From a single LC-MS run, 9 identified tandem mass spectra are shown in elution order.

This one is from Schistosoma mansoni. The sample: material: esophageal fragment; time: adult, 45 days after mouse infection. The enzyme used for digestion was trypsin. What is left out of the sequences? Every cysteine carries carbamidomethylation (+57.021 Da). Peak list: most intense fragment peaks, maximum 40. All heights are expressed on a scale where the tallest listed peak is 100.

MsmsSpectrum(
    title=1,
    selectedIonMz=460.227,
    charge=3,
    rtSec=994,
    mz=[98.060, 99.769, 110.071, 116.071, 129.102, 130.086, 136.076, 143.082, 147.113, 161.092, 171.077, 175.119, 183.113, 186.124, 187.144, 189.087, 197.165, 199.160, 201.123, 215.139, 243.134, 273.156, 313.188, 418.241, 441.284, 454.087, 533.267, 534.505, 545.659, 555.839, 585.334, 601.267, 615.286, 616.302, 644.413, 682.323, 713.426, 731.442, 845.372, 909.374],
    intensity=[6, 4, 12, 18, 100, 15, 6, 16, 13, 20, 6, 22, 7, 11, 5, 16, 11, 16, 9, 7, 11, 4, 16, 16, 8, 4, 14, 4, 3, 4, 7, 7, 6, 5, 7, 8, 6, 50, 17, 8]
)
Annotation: y1+ = 175.119 | y3+ = 418.241 | y4+ = 533.267 | y7+ = 909.374 | y5-CH4SO+ = 616.302 | y7-CH4SO+ = 845.372
Peptide candidates: {"KIEVDNM(+15.99)DKDR": "90%"}

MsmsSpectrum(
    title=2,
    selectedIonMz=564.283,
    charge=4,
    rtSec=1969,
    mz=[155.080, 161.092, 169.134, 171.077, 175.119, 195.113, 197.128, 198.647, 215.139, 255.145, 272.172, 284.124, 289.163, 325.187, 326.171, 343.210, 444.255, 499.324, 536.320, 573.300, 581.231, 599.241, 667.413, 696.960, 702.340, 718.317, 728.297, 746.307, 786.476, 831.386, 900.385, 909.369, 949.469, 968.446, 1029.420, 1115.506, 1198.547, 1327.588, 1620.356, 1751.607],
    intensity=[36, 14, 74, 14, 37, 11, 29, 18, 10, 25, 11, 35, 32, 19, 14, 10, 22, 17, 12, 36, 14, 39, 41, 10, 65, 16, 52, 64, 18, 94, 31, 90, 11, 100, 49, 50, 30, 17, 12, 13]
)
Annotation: y1+ = 175.119 | y2+ = 272.172 | y3+ = 343.210 | y4+ = 444.255 | y5+ = 573.300 | y6+ = 702.340 | y7+ = 831.386 | y8+ = 968.446 | y9+ = 1115.506 | b4+ = 499.324 | b6+ = 667.413 | y2-NH3+ = 255.145 | y10-CH4SO+ = 1198.547 | y11-CH4SO+ = 1327.588 | PVE internal = 326.171
Peptide candidates: {"KKIEPAPVEM(+15.99)FHEEETAPR": "99%"}

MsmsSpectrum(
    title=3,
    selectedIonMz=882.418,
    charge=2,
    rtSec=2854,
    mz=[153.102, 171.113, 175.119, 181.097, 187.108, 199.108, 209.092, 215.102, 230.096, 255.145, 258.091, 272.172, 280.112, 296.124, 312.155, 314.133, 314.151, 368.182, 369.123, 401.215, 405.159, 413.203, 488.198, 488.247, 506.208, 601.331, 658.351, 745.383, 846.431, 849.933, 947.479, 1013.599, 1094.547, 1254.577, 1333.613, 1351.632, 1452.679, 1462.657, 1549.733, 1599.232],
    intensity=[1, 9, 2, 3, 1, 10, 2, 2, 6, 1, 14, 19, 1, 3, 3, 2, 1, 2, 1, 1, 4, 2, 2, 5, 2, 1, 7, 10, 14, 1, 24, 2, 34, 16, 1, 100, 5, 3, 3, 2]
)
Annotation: y1+ = 175.119 | y2+ = 272.172 | y3+ = 401.215 | y4+ = 488.247 | y5+ = 601.331 | y6+ = 658.351 | y7+ = 745.383 | y8+ = 846.431 | y9+ = 947.479 | y10+ = 1094.547 | y11+ = 1254.577 | y12+ = 1351.632 | y13+ = 1452.679 | y14+ = 1549.733 | b2+ = 215.102 | b3+ = 312.155 | b4+ = 413.203 | y2-NH3+ = 255.145 | y12-H2O+ = 1333.613 | a2+ = 187.108 | GI internal = 171.113 | PT-H2O internal = 181.097 | PT internal = 199.108 | PC-CO internal = 230.096 | PC internal = 258.091 | DPT-H2O internal = 296.124 | DPT internal = 314.133 | PCF internal = 405.159 | TPCF internal = 506.208
Peptide candidates: {"VDPTPCFTTSGISEPR": "99%"}

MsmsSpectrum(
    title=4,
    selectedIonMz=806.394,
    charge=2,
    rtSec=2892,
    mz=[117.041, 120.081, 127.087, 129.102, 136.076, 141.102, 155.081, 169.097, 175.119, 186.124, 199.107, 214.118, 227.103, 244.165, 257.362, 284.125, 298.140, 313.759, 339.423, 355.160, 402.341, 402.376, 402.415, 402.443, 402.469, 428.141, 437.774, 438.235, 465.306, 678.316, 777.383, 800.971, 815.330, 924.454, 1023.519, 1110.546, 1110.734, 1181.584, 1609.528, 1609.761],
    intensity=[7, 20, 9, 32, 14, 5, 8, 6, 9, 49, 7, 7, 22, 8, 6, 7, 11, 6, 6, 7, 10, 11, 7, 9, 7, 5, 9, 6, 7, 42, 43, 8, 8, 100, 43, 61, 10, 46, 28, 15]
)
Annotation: y1+ = 175.119 | y7+ = 678.316 | y8+ = 777.383 | y9+ = 924.454 | y10+ = 1023.519 | y11+ = 1110.546 | y12+ = 1181.584 | GP-CO internal = 127.087 | GP internal = 155.081 | PE-CO internal = 199.107 | VGG internal = 214.118 | PE internal = 227.103 | GPE internal = 284.125 | PEA internal = 298.140 | GPEA internal = 355.160 | imm. F = 120.081
Peptide candidates: {"FGPEASVFVGGSNSTR": "90%"}

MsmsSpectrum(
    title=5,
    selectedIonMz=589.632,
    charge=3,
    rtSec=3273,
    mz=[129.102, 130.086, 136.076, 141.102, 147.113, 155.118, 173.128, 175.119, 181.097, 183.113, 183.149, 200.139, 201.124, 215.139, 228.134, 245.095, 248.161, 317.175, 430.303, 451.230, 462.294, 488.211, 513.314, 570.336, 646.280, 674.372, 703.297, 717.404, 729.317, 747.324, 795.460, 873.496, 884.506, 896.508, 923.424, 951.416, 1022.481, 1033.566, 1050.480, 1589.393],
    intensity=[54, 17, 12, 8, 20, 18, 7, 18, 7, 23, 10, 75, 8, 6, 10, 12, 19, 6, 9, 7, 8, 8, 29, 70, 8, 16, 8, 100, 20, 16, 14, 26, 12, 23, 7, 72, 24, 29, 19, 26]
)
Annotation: y1+ = 175.119 | y4+ = 513.314 | y5+ = 570.336 | y6+ = 717.404 | y8+ = 873.496 | b4+ = 488.211 | b6+ = 646.280 | b7+ = 747.324 | b9+ = 951.416 | b10+ = 1050.480 | b7-H2O+ = 729.317 | a9+ = 923.424
Peptide candidates: {"DRTDTGTFGVFGPQLR": "99%"}

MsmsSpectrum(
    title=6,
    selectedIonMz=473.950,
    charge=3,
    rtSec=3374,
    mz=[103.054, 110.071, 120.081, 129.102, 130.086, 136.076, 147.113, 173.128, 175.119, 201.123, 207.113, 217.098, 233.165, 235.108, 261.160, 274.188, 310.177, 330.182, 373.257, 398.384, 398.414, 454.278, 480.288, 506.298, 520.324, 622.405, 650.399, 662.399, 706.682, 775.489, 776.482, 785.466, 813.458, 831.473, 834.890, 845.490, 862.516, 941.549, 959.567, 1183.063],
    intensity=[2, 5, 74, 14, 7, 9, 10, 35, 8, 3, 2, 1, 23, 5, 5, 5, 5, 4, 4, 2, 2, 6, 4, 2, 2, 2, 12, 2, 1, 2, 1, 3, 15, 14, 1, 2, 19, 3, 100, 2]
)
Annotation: y1+ = 147.113 | y2+ = 310.177 | y4+ = 506.298 | y5+ = 662.399 | y6+ = 775.489 | y7+ = 862.516 | y8+ = 959.567 | y8++ = 480.288 | b2+ = 261.160 | y1-H2O+ = 129.102 | y1-NH3+ = 130.086 | y7-NH3+ = 845.490 | y8-H2O+ = 941.549 | b3-H2O+ = 330.182 | a2+ = 233.165 | SI-CO internal = 173.128 | SI internal = 201.123 | FS-CO internal = 207.113 | FS-H2O internal = 217.098 | FS internal = 235.108 | PSLR internal = 454.278 | PSLRPV internal = 650.399 | imm. F = 120.081 | imm. Y = 136.076
Peptide candidates: {"LFSIPSLRPVYK": "99%"}

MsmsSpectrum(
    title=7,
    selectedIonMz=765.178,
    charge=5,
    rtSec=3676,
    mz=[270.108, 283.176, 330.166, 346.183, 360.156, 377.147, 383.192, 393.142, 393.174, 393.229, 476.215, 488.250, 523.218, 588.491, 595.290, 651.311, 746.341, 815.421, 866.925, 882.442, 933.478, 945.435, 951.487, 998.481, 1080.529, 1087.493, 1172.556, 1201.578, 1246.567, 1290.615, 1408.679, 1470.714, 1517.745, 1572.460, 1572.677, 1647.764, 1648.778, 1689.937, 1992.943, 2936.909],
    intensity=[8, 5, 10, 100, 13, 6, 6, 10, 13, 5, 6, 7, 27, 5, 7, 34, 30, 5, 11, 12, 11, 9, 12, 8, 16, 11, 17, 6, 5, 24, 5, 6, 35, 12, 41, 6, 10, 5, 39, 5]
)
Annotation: y4+ = 346.183 | y8+ = 746.341 | y11++ = 595.290 | y12+ = 1290.615 | y14+ = 1517.745 | y16++ = 882.442 | y19+ = 1992.943 | b4+ = 523.218 | b5+ = 651.311 | b8+ = 933.478 | b14-NH3+ = 1470.714 | b23-NH3++ = 1201.578 | PGD internal = 270.108 | KPG internal = 283.176 | DLT internal = 330.166 | PFD internal = 360.156 | GGDF internal = 377.147 | PGDL internal = 383.192 | DFVN internal = 476.215 | PFDK internal = 488.250
Peptide candidates: {"YPFDKPGKPGDLTANEVGGDFVNLTWTRPSTDGGGR": "90%"}

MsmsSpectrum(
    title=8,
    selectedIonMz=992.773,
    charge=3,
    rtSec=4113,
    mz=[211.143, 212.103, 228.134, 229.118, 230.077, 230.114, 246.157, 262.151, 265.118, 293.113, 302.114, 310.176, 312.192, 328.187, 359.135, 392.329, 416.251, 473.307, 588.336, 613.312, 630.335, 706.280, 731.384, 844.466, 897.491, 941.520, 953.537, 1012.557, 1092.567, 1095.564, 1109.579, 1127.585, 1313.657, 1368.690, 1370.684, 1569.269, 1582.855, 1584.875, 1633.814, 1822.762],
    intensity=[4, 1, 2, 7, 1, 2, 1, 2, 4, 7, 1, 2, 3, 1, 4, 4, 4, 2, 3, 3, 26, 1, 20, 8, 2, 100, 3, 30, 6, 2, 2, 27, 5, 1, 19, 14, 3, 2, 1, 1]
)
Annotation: y2+ = 246.157 | y5+ = 630.335 | y6+ = 731.384 | y7+ = 844.466 | y8+ = 941.520 | y9+ = 1012.557 | y10+ = 1127.585 | y11+ = 1313.657 | y12+ = 1370.684 | b2+ = 293.113 | y5-NH3+ = 613.312 | y10-H2O+ = 1109.579 | a2+ = 265.118 | PI internal = 211.143 | TQ-H2O internal = 212.103 | DN internal = 230.077 | TQ internal = 230.114 | WD internal = 302.114 | PIT internal = 312.192 | GWD internal = 359.135
Peptide candidates: {"YETQSEYGGTDNNFGWDAPITPTWAR": "90%"}

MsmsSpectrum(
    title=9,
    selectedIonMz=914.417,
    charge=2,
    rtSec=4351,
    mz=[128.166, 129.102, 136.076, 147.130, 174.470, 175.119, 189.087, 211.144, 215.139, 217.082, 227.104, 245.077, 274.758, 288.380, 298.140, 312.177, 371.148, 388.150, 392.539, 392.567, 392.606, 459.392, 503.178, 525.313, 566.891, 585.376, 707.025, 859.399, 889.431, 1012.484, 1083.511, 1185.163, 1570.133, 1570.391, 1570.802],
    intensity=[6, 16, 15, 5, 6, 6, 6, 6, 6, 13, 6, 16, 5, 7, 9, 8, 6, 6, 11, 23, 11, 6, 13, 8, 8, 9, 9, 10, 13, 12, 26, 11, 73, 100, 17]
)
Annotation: y1+ = 175.119 | y2+ = 312.177 | y9+ = 1012.484 | y10+ = 1083.511 | b3+ = 388.150 | b4+ = 503.178
Peptide candidates: {"(-17.03)-QFEDELANALSDAEHR": "90%"}